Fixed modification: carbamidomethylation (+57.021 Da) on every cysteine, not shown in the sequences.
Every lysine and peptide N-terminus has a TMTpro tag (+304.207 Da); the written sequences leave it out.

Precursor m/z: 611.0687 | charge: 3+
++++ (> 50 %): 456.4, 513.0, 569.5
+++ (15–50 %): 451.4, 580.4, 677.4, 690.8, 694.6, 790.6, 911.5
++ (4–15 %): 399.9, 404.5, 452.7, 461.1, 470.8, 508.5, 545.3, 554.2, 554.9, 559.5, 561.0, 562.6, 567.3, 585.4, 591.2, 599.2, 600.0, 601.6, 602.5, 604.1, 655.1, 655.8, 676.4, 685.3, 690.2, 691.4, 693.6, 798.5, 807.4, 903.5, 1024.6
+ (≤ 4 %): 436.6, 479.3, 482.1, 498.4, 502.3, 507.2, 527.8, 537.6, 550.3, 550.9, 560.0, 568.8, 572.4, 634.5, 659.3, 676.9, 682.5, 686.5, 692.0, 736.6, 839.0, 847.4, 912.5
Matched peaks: y4 2+ at 404.5; y1 at 451.4; b6 2+ at 456.4; b7 2+ at 513.0; b8 2+ at 569.5; y2 at 580.4; b4 at 685.3; b4 isotope at 686.5; b10 2+ at 690.8; y3 at 694.6; y4-NH3 at 790.6; b5 at 798.5; y4 at 807.4; b6 at 911.5; b6 isotope at 912.5; b7 at 1024.6
Suggested sequence: PLLGLILLNEK 99%
PTMs: only the fixed ones
Chemical formula: C74[13C]14H153N15[15N]4O21
Calculated mass: 1830.1840 Da
Precursor mass error: +0.2 ppm
Share of listed intensity explained: 66%
Precursor neutral mass: 1830.184 Da
Order not shown by the fragments: P1-G4

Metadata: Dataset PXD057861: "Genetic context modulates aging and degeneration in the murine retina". Sample species: Mus musculus. Conditions of this sample: material: retina; mixed conditions: nine mouse strains at 4, 12 and 18 months, both sexes, plus pooled carrier channel. The peptides come from proteins digested with trypsin. Which instrument and fragmentation? Orbitrap Eclipse and CID. Low-resolution MS/MS; allow 0.5 m/z on fragment masses.